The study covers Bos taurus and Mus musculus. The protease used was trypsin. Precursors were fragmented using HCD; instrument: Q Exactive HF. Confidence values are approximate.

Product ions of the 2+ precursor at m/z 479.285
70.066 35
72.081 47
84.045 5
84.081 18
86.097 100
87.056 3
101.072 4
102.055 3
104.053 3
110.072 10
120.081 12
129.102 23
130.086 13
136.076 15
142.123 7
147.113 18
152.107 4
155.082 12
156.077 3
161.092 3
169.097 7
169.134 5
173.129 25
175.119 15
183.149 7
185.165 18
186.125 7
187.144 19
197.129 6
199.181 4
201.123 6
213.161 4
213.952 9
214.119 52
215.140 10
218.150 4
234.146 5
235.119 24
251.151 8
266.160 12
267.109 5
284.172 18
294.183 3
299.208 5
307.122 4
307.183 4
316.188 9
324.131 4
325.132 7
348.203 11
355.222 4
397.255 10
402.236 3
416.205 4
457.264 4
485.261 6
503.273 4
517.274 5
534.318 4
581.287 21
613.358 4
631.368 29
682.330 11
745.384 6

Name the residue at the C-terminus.
K, that is, lysine.

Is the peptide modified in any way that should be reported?
No, none to report.

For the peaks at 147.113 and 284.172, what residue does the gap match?
Gap 137.059: histidine (H), residue mass 137.059.

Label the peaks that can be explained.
{"y1 +K": 147.11, "y2 +H": 284.17, "y3 +I": 397.26, "y4 +H": 534.32, "y5 +P": 631.37, "y5^2": 316.19, "b3 +GGV": 214.12, "y1-18": 129.10, "y1-17": 130.09, "y2-18": 266.16, "a2": 87.06, "a3": 186.13, "int VI-28": 185.17, "int VI": 213.16, "int PH": 235.12, "int HI": 251.15, "int IPH": 348.20, "int PHIH": 485.26, "immonium P": 70.07, "immonium V": 72.08, "immonium K-17": 84.08, "immonium L/I": 86.10, "immonium H": 110.07}

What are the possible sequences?
GGVIPHIHK 0.99